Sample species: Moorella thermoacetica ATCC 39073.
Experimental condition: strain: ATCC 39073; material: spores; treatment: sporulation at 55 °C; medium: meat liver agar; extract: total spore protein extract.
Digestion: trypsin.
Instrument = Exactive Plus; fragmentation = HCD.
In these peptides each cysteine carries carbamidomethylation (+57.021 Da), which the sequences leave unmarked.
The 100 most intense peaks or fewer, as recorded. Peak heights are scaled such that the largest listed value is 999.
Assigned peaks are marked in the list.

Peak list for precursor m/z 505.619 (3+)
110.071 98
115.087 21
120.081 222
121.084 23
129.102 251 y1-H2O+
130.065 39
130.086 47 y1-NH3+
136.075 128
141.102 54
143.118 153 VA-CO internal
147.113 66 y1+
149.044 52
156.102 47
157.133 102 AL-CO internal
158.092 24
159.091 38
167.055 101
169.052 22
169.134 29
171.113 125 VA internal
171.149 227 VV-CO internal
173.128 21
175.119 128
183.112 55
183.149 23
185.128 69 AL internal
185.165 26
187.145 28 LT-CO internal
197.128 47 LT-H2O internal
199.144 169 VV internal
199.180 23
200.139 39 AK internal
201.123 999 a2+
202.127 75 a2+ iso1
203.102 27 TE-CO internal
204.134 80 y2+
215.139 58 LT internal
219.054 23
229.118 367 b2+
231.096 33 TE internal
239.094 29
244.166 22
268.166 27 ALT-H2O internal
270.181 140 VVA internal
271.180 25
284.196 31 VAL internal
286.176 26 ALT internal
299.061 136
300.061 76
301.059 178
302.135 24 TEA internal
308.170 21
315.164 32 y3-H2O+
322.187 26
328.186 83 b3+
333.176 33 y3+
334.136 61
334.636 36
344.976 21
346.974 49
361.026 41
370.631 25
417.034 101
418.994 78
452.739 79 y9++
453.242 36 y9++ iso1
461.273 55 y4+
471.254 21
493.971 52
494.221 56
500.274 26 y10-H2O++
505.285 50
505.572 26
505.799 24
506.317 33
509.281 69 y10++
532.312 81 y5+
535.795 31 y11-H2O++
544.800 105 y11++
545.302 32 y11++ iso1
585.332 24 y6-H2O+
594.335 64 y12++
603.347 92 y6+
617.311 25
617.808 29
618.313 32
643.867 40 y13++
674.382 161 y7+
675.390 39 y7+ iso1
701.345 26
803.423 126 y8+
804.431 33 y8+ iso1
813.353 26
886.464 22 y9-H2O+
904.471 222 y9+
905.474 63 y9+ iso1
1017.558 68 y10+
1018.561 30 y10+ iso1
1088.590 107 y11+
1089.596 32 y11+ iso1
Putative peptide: DIVVALTEAAAKEGK [almost certain]
Formula: C66H115N17O23 | Calculated monoisotopic mass: 1513.8352 Da | Matched intensity: 66% | Backbone bonds with an ion: 13 of 14 | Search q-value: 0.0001 | Order taken from the database: D1-I2